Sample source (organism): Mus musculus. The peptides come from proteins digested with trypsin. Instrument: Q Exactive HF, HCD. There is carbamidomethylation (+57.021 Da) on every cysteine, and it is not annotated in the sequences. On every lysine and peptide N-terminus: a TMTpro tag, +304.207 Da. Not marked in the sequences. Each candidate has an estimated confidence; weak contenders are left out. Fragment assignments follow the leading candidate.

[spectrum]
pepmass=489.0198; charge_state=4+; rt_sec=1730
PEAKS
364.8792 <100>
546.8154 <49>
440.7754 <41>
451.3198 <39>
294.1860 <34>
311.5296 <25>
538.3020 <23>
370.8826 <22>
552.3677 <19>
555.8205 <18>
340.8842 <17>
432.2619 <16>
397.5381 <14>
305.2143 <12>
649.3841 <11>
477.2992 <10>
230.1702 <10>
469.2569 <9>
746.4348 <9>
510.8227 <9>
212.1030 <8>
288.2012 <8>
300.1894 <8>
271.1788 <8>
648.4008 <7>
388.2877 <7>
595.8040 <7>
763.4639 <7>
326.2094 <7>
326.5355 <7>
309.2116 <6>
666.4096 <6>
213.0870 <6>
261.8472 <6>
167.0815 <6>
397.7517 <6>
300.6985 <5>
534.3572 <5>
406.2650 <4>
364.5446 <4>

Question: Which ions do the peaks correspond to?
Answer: 271.1788 -> b4+++ | 300.6985 -> b2-NH3++ | 305.2143 -> tag ion | 309.2116 -> b2++ | 397.5381 -> b7+++ | 397.7517 -> b4-NH3++ | 406.2650 -> b4++ | 440.7754 -> b5-H3PO4++ | 451.3198 -> y1 | 534.3572 -> y2-H2O | 546.8154 -> b7-H3PO4++ | 552.3677 -> y2 | 595.8040 -> b7++ | 648.4008 -> y3-H2O | 649.3841 -> y3-NH3 | 666.4096 -> y3 | 746.4348 -> y4-NH3 | 763.4639 -> y4

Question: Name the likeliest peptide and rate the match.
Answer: RRPPS[Phospho]PDPNTK
Confidence: high

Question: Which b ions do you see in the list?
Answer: b2, b4 and b7.